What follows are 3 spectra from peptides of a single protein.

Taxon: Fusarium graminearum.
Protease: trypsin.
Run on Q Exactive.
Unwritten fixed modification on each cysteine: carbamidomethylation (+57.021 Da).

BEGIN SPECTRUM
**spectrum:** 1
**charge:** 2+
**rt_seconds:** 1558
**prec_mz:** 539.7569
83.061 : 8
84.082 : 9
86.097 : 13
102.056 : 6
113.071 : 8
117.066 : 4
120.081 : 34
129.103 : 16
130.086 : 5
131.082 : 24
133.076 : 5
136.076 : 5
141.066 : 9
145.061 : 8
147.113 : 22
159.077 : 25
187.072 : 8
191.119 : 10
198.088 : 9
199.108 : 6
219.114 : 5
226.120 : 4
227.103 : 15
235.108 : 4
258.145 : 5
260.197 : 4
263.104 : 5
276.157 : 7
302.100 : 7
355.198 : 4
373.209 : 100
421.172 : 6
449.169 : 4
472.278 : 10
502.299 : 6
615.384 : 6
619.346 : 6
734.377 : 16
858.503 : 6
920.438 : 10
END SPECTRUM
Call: ASGEDFVPEK - 99%
Ion assignments:
m/z 84.082: Imm-K-NH3
m/z 102.056: Imm-E
m/z 117.066: internal SG-CO
m/z 120.081: Imm-F
m/z 129.103: y_1-H2O
m/z 130.086: y_1-NH3
m/z 131.082: a_2
m/z 141.066: b_2-H2O
m/z 145.061: internal SG
m/z 147.113: y_1
m/z 159.077: b_2
m/z 187.072: internal GE
m/z 198.088: b_3-H2O
m/z 199.108: internal PE-CO
m/z 227.103: internal PE
m/z 235.108: internal DF-CO
m/z 258.145: y_2-H2O
m/z 263.104: internal DF
m/z 276.157: y_2
m/z 302.100: internal GED
m/z 355.198: y_3-H2O
m/z 373.209: y_3
m/z 449.169: internal GEDF
m/z 472.278: y_4
m/z 619.346: y_5
m/z 734.377: y_6
m/z 920.438: y_8

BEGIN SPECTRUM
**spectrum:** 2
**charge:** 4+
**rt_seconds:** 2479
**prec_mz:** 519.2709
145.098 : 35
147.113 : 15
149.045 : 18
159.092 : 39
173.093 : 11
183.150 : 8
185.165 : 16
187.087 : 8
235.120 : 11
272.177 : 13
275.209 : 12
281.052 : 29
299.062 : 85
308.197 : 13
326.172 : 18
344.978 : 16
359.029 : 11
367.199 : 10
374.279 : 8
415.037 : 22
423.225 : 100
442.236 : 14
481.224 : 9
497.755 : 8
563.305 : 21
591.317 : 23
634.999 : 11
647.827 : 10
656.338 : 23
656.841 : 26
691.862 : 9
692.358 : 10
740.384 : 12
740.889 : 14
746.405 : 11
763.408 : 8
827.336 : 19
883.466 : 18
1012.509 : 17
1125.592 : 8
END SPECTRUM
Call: TAPPLDPAWLEHENEVKK - 99%
Ion assignments:
m/z 145.098: a_2
m/z 147.113: y_1
m/z 159.092: Imm-W
m/z 173.093: b_2
m/z 275.209: y_2
m/z 308.197: internal PPL
m/z 326.172: internal PLD
m/z 367.199: b_4
m/z 374.279: y_3
m/z 423.225: internal PPLD
m/z 442.236: y_7^2+
m/z 497.755: y_8-H2O^2+
m/z 563.305: y_9^2+
m/z 591.317: internal PPLDPA
m/z 647.827: y_10-NH3^2+
m/z 656.338: y_10^2+
m/z 656.841: y_10^2+ 13C
m/z 691.862: y_11^2+
m/z 692.358: b_7
m/z 740.384: y_12^2+
m/z 740.889: y_12^2+ 13C
m/z 746.405: y_6
m/z 763.408: b_8
m/z 883.466: y_7
m/z 1012.509: y_8
m/z 1125.592: y_9

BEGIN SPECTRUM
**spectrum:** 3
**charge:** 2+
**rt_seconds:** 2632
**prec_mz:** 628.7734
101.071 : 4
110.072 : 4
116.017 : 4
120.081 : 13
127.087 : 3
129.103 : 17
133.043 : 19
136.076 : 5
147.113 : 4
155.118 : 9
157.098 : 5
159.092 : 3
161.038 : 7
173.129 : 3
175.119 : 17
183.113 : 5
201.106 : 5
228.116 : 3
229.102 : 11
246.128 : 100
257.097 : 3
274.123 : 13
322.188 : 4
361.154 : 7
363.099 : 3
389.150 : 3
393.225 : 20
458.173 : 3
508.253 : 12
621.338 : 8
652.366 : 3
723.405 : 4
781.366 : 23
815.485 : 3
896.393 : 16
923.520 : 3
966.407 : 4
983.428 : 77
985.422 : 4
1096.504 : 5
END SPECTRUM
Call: CLSDCLDAFR - 99%
Ion assignments:
m/z 120.081: Imm-F
m/z 133.043: a_1
m/z 175.119: y_1
m/z 246.128: a_2
m/z 274.123: b_2
m/z 322.188: y_2
m/z 361.154: b_3
m/z 363.099: internal SDC
m/z 389.150: internal DCL
m/z 393.225: y_3
m/z 458.173: b_4-H2O
m/z 508.253: y_4
m/z 621.338: y_5
m/z 781.366: y_6
m/z 896.393: y_7
m/z 966.407: y_8-NH3
m/z 983.428: y_8
m/z 1096.504: y_9

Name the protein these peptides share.
Alpha/beta hydrolase fold-3 domain-containing protein (FUG_LOCUS568, A0A2H3FLB7, Gibberella zeae).

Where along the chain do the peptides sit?
TAPPLDPAWLEHENEVKK (15-32), CLSDCLDAFR (158-167), ASGEDFVPEK (214-223).

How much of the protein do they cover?
Coverage: 38 of 339 residues, 11%.